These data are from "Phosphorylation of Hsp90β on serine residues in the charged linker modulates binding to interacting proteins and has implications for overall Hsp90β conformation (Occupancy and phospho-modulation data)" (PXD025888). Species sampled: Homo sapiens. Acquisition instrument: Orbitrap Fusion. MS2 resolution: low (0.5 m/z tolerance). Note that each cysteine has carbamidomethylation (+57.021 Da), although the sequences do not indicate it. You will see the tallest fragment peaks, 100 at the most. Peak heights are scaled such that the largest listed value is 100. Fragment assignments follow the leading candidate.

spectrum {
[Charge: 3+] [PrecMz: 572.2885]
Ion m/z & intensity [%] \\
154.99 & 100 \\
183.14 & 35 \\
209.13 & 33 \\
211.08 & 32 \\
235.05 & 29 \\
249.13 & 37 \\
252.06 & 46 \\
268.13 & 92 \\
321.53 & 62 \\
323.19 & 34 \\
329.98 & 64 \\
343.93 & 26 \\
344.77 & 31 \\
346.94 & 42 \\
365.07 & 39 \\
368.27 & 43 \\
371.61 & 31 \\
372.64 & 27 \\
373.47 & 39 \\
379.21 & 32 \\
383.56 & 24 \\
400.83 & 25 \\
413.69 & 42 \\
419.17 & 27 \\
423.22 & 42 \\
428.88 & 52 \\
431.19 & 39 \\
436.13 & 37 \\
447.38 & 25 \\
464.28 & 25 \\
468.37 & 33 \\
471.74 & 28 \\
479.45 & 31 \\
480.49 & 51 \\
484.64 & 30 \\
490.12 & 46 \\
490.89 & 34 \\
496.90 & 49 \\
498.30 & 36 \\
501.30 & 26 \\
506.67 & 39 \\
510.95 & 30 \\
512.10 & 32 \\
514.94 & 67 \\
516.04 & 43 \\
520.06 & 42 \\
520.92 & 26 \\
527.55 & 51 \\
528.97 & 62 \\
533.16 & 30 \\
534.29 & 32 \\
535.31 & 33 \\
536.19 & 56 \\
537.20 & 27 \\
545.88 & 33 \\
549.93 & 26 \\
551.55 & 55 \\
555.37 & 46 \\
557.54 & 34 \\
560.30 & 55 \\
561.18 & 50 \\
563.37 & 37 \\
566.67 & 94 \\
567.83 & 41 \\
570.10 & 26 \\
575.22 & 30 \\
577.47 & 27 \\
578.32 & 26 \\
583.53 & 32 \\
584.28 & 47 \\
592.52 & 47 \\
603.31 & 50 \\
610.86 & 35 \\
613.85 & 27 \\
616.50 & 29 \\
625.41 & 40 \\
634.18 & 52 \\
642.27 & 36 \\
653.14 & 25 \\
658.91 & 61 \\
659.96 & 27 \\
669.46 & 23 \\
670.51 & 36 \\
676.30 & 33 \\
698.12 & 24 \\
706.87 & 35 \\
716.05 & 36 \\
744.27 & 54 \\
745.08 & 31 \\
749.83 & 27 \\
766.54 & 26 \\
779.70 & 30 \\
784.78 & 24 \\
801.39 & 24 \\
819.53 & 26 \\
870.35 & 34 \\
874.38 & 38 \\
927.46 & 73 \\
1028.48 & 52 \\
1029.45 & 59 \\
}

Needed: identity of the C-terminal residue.
Lysine (K)

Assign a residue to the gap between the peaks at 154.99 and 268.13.
The gap is 113.14, which matches leucine or isoleucine (L/I), residue mass 113.08.

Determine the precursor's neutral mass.
In daltons, 1713.844, from (m/z − 1.00728) × 3.

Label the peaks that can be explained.
154.99: y1, 268.13: y2, 927.46: y8, 514.94: y9^2, 744.27: y13^2, 1028.48: y9, 592.52: b11^2, 423.22: b8^2, 365.07: b3, 431.19: y3, 436.13: b4 or y7^2, 870.35: y7, 583.53: y10^2, 533.16: b5-NH3, 419.17: b4-NH3, 464.28: y8^2, 801.39: y14^2, 669.46: y5

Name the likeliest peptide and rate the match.
#1 INHANHTGSNHTYLK(+8.01) (prob. 99%)

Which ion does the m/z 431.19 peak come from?
Ion y3 is the peak at m/z 431.19: the last 3 residues (YLK), charge 1+.

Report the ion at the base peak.
The signal at m/z 154.99 is annotated y1: the last residue (K), charge 1+.

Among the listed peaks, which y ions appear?
y1, y2, y3, y5, y7, y8, y9, y10, y13 and y14.